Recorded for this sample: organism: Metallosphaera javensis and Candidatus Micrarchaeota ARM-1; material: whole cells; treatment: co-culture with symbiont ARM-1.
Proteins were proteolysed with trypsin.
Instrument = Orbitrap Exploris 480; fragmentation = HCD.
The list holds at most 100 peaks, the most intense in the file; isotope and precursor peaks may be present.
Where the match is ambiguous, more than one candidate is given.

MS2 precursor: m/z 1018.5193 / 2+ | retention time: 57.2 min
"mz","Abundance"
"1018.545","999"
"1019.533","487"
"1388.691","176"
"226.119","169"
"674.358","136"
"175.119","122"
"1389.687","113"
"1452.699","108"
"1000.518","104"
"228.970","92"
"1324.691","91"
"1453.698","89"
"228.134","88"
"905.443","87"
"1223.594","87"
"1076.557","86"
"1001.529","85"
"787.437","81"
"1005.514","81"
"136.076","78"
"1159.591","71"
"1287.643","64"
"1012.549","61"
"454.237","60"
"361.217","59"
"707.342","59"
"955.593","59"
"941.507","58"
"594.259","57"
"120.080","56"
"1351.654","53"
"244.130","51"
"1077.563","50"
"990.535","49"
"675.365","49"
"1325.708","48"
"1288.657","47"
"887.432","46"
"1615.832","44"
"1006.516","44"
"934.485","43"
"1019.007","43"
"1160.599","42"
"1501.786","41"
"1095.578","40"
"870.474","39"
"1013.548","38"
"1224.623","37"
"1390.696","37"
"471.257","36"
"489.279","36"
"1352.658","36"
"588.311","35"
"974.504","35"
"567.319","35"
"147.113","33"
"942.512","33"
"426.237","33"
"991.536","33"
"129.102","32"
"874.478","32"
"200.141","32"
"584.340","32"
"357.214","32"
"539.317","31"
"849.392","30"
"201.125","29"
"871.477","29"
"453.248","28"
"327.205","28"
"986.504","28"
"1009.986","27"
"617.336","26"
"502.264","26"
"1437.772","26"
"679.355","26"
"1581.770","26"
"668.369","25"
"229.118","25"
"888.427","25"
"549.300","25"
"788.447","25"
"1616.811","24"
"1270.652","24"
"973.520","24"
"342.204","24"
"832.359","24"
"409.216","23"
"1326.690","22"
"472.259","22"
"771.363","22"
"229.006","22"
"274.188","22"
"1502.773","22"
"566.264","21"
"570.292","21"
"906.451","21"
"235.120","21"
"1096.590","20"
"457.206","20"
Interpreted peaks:
175.119: y1
274.188: y2
361.217: y3
489.279: y4
617.336: y5
674.358: y6
787.437: y7
934.485: y8
1005.514: y9
1076.557: y10
1223.594: y11
1351.654: y12
1452.699: y13
244.130: b3
357.214: b4
471.257: b5
584.340: b6
870.474: y8-CH4SO
1012.549: y10-CH4SO
1159.591: y11-CH4SO
1287.643: y12-CH4SO
1388.691: y13-CH4SO
1501.786: y14-CH4SO
1615.832: y15-CH4SO
226.119: b3-H2O
453.248: b5-H2O
567.319: b6-NH3
668.369: b7-NH3
327.205: VLN internal
472.259: b5 13C
675.365: y6 13C
788.447: y7 13C
871.477: y8-CH4SO 13C
1006.516: y9 13C
1013.548: y10-CH4SO 13C
1077.563: y10 13C
1160.599: y11-CH4SO 13C
1288.657: y12-CH4SO 13C
1352.658: y12 13C
1389.687: y13-CH4SO 13C
1390.696: y13-CH4SO 13C2
1453.698: y13 13C
Putative peptide: GSVLNITQM(ox)AAM(ox)LGQQSVR
Assignment confidence: 0.99
Calculated monoisotopic mass: 2035.0190 Da
Share of listed intensity explained: 40%
Backbone bonds with an ion: 16 of 18
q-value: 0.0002
Precursor neutral mass: 2035.024 Da
Order not shown by the fragments: G1-V3